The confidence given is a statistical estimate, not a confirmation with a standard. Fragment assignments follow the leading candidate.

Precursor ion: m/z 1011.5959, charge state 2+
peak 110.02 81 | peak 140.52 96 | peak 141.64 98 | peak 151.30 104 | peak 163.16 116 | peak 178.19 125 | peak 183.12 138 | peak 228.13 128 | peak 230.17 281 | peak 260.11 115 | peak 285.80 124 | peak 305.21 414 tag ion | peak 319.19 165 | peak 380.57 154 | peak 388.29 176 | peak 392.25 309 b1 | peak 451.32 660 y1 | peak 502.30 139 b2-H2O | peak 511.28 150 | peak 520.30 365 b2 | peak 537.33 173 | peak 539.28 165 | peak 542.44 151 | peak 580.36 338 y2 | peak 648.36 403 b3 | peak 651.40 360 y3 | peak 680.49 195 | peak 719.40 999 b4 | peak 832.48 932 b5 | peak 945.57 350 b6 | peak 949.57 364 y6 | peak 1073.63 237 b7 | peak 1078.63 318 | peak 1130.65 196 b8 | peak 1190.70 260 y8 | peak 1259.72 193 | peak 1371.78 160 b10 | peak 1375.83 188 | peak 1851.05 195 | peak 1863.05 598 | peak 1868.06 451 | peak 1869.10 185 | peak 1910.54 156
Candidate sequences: {"(tmtpro)-SQQALLQGQLAEK(tmtpro)": "99%"}
Modifications: a TMTpro tag on the N-terminus and a TMTpro tag on K13 | Chemical formula: C76[13C]14H154N20[15N]4O27 | Intensity explained: 56% | Cleavages seen: 11 of 12 | Protein match: General vesicular transport factor p115 (Uso1, Q9Z1Z0) | Position in protein: 744-756 | Precursor neutral mass: 2021.177 Da | Residues whose order the peaks leave open: Q9-L10

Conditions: Sample species: Mus musculus. Sample conditions: strain: C57BL/6J; genotype: wild type; mixed in run: ages 6, 15, 24 and 30 months. Proteolysis was carried out with trypsin. Mass spectrometer used: Orbitrap Fusion Lumos.